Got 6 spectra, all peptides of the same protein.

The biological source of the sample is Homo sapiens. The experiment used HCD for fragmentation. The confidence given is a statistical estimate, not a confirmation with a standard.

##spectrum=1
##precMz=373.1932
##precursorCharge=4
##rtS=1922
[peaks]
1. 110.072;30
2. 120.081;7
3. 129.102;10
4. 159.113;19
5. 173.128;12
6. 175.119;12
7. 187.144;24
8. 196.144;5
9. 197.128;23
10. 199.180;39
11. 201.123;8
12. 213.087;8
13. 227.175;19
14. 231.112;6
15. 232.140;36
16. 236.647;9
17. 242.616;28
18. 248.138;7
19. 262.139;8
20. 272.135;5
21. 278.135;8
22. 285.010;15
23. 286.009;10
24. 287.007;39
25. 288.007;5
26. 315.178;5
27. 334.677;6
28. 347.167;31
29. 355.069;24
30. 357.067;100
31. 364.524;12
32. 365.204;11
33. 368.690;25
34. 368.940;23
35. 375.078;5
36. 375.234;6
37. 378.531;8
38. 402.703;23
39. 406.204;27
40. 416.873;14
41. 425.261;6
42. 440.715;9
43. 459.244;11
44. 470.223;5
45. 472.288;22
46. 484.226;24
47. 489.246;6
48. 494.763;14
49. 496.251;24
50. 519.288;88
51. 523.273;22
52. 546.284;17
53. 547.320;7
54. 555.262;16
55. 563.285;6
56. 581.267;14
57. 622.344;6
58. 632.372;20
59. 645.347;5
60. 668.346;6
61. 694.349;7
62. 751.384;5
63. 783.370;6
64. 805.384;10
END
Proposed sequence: QLDRPPDLAHDGR
Assignment confidence: very strong, 99%
Assignments:
175.119: y1
232.140: y2
347.167: y3
484.226: y4
242.616: y4^2
555.262: y5
278.135: y5^2
668.346: y6
334.677: y6^2
783.370: y7
440.715: y8^2
489.246: y9^2
378.531: y10^3
416.873: y11^3
496.251: b4-NH3
248.138: b4-H2O^2
805.384: b7-NH3
402.703: b7-H2O^2
459.244: b8-H2O^2
494.763: b9-H2O^2
368.690: precursor-H2O^4
368.940: precursor-NH3^4
110.072: imm. H

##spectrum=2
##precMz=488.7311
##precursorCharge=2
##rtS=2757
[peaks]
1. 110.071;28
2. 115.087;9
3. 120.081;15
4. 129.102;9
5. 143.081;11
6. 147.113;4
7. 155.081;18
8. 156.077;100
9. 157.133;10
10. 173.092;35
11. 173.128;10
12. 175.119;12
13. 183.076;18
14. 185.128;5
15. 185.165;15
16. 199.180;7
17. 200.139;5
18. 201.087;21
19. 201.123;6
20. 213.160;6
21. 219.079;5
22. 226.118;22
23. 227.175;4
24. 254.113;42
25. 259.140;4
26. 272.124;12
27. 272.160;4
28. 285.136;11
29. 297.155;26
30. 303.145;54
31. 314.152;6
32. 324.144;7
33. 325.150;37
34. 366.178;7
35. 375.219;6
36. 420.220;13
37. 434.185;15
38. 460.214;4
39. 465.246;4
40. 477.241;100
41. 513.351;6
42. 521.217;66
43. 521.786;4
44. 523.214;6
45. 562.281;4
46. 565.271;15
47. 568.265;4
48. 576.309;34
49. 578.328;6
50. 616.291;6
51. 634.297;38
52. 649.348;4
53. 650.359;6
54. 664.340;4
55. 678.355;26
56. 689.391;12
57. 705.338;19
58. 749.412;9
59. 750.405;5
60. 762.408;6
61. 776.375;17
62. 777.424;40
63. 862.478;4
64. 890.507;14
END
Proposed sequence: EAAALSMFH
Assignment confidence: very strong, 99%
Assignments:
156.077: y1
303.145: y2
434.185: y3
521.217: y4
634.297: y5
705.338: y6
776.375: y7
201.087: b2
272.124: b3
285.136: y2-H2O
616.291: y5-H2O
183.076: b2-H2O
254.113: b3-H2O
325.150: b4-H2O
173.092: a2
115.087: internal AA-CO
143.081: internal AA
157.133: internal AL-CO
173.128: internal LS-CO
185.128: internal AL
201.123: internal LS
219.079: internal SM
272.160: internal ALS
110.071: imm. H
120.081: imm. F

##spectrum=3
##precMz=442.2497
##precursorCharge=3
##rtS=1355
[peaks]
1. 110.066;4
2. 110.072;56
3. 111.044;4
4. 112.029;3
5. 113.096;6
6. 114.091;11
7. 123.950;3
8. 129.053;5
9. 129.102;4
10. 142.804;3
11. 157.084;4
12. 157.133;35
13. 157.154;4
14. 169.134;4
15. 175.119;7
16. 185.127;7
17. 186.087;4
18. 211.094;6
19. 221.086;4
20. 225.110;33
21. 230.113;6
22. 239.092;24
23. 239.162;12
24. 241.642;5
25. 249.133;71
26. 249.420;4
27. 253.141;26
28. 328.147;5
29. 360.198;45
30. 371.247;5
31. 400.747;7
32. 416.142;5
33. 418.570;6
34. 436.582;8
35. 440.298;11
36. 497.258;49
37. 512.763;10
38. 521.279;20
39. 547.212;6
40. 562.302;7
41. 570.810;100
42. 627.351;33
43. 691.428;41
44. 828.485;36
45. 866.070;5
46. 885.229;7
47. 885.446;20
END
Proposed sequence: ALVRPPGHHGQR
Assignment confidence: very strong, 99%
Assignments:
175.119: y1
360.198: y3
497.258: y4
249.133: y4^2
885.446: y8
521.279: y9^2
570.810: y10^2
627.351: y11^2
418.570: y11^3
185.127: b2
440.298: b4
691.428: b7
828.485: b8
512.763: y9-NH3^2
562.302: y10-NH3^2
157.133: a2
186.087: internal GQ
110.072: imm. H

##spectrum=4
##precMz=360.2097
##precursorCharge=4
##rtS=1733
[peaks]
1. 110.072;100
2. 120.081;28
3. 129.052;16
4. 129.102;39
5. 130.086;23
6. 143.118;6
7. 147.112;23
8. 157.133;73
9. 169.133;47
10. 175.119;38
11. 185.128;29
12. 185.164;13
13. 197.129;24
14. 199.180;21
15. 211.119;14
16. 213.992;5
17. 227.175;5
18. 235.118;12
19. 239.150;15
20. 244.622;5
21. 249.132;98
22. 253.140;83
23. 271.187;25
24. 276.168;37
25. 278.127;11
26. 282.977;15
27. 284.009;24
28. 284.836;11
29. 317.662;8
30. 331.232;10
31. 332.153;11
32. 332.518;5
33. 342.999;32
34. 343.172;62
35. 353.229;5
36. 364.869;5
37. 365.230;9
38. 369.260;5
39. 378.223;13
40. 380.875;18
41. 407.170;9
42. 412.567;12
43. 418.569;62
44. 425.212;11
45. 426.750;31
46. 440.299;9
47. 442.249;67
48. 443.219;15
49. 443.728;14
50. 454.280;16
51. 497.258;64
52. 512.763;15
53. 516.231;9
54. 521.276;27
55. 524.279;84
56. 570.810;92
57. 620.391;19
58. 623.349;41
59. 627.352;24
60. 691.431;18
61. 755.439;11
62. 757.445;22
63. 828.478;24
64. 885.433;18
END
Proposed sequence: LALVRPPGHHGQR
Assignment confidence: very strong, 99%
Assignments:
175.119: y1
497.258: y4
249.132: y4^2
317.662: y5^2
521.276: y9^2
570.810: y10^2
380.875: y10^3
627.352: y11^2
418.569: y11^3
442.249: y12^3
185.128: b2
343.172: y3-NH3
512.763: y9-NH3^2
623.349: b12-H2O^2
157.133: a2
353.229: internal VRP
369.260: internal LVR
440.299: internal ALVR
110.072: imm. H

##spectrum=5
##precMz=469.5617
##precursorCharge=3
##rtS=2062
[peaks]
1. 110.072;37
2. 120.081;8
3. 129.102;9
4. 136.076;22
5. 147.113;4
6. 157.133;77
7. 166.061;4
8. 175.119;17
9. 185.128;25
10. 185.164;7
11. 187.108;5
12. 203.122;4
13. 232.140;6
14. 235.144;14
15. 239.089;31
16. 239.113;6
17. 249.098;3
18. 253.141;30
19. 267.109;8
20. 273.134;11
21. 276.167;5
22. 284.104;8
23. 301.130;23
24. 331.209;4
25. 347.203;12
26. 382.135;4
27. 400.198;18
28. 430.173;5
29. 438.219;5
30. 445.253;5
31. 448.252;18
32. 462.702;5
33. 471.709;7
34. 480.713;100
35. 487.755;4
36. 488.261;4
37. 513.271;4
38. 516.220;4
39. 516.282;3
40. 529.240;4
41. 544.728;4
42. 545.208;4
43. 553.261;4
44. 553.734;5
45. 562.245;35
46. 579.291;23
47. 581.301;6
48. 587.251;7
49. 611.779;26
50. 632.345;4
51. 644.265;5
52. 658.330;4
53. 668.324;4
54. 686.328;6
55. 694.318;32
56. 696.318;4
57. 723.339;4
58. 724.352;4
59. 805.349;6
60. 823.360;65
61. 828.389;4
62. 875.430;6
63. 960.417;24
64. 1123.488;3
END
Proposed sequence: ALVYHEDMTATR
Assignment confidence: very strong, 99%
Assignments:
175.119: y1
276.167: y2
347.203: y3
448.252: y4
579.291: y5
694.318: y6
823.360: y7
960.417: y8
480.713: y8^2
1123.488: y9
562.245: y9^2
611.779: y10^2
668.324: y11^2
185.128: b2
828.389: b7
805.349: y7-H2O
471.709: y8-H2O^2
553.734: y9-NH3^2
157.133: a2
239.113: internal HE-CO
249.098: internal HE-H2O
267.109: internal HE
273.134: internal YH-CO
301.130: internal YH
382.135: internal HED
400.198: internal VYH
430.173: internal YHE
529.240: internal VYHE
110.072: imm. H
136.076: imm. Y

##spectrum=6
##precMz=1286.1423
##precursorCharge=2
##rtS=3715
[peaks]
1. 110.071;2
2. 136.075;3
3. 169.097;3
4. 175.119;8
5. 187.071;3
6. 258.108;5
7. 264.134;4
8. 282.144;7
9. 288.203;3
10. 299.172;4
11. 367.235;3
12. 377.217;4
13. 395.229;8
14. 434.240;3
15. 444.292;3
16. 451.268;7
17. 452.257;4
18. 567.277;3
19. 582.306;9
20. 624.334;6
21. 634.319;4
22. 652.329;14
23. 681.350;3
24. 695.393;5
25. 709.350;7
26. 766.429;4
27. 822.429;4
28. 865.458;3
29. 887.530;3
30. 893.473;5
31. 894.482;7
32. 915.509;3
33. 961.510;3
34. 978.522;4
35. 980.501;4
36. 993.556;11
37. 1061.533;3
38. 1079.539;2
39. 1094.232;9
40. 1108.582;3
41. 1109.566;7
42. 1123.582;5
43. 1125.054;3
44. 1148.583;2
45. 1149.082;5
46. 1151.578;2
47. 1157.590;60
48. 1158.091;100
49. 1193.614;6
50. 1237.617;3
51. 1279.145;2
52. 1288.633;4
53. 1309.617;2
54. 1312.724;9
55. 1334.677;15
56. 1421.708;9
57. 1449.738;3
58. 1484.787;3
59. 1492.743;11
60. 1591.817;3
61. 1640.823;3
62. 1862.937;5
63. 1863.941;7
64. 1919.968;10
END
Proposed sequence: GEAPPSLGPSSVASPEDVQALMYLR
Assignment confidence: very strong, 99%
Assignments:
175.119: y1
288.203: y2
451.268: y3
582.306: y4
695.393: y5
766.429: y6
894.482: y7
993.556: y8
1108.582: y9
1421.708: y12
1492.743: y13
1591.817: y14
1862.937: y17
1919.968: y18
1157.590: y22^2
187.071: b2
258.108: b3
652.329: b7
709.350: b8
1079.539: b12
1237.617: b14
434.240: y3-NH3
1148.583: y22-H2O^2
1149.082: y22-NH3^2
634.319: b7-H2O
1061.533: b12-H2O
624.334: a7
169.097: internal AP
264.134: internal PPS-H2O
282.144: internal PPS
299.172: internal VQA
395.229: internal PPSL
136.075: imm. Y
1158.091: y22^2 isotope
1863.941: y17 isotope

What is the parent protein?
Polyamine deacetylase HDAC10 (HDAC10, Q969S8).

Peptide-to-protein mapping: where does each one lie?
ALVYHEDMTATR (4-15), LALVRPPGHHGQR (126-138), ALVRPPGHHGQR (127-138), QLDRPPDLAHDGR (513-525), EAAALSMFH (535-543), GEAPPSLGPSSVASPEDVQALMYLR (627-651).

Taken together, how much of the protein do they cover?
They cover 72 of 669 residues (11%).